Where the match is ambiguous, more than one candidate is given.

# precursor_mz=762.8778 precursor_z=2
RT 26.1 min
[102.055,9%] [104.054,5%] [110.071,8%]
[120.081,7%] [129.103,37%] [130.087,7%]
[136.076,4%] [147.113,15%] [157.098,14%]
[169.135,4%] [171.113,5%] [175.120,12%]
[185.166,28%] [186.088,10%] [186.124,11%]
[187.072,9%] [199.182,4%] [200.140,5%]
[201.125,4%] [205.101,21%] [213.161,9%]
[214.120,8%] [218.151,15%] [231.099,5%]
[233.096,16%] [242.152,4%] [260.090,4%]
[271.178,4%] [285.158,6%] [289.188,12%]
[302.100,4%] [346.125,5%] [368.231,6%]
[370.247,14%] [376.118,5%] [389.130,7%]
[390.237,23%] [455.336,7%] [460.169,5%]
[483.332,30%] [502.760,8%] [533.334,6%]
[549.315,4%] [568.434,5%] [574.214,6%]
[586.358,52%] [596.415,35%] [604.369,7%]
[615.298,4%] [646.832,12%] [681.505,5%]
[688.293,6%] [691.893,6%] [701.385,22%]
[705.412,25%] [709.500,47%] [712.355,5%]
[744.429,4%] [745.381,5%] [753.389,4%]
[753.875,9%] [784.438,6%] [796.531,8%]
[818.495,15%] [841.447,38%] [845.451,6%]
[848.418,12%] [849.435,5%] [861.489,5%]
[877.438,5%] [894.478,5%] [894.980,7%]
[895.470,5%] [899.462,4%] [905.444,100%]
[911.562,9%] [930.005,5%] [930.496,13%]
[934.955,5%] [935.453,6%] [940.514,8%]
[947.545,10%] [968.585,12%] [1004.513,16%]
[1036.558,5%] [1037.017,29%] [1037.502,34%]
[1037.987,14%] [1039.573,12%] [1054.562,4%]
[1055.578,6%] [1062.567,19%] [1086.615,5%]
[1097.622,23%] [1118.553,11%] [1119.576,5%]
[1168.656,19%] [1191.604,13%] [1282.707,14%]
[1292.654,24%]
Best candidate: TMTEDEITAMVRK, 0.99
Elemental formula: C62H109N17O23S2
Matched intensity: 20%
Backbone bonds with an ion: 9 of 12
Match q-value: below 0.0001
From protein: Transcriptional regulator, putative (DVU_2527, Q728S6)
Residues: 20-32
Protein's organism: Nitratidesulfovibrio vulgaris
Precursor neutral mass: 1523.741 Da
Order not fixed by the main ion series: A9-R12
Fragment assignments: 147.113 y1; 604.369 y5; 705.412 y6; 818.495 y7; 947.545 y8; 1062.567 y9; 1191.604 y10; 1292.654 y11; 646.832 y11++; 712.355 y12++; 233.096 b2; 129.103 y1-H2O; 130.087 y1-NH3; 205.101 a2; 753.875 precursor-H2O++; 102.055 immonium E; 104.054 immonium M
Another precursor seems to contribute: KAAVILISDGEANVGM[Oxidation]DPVTAAK, charge 3, m/z 762.74; its peaks: 200.140 b2; 218.151 y2; 271.178 b3; 289.188 y3; 370.247 b4; 390.237 y4; 483.332 b5; 586.358 y6; 596.415 b6; 701.385 y7; 709.500 b7; 796.531 b8; 848.418 y8; 905.444 y9; 911.562 b9; 968.585 b10; 1004.513 y10; 1097.622 b11; 1118.553 y11; 1168.656 b12; 1282.707 b13

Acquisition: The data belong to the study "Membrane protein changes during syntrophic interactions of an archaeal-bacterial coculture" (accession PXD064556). Species in the dataset: Nitratidesulfovibrio vulgaris str. Hildenborough and Methanococcus maripaludis S2. Experimental condition: material: whole cells; medium: CCMA medium, anaerobic, 37 °C; time: stationary phase. Protease: trypsin. Acquired on Orbitrap Exploris 480 with HCD.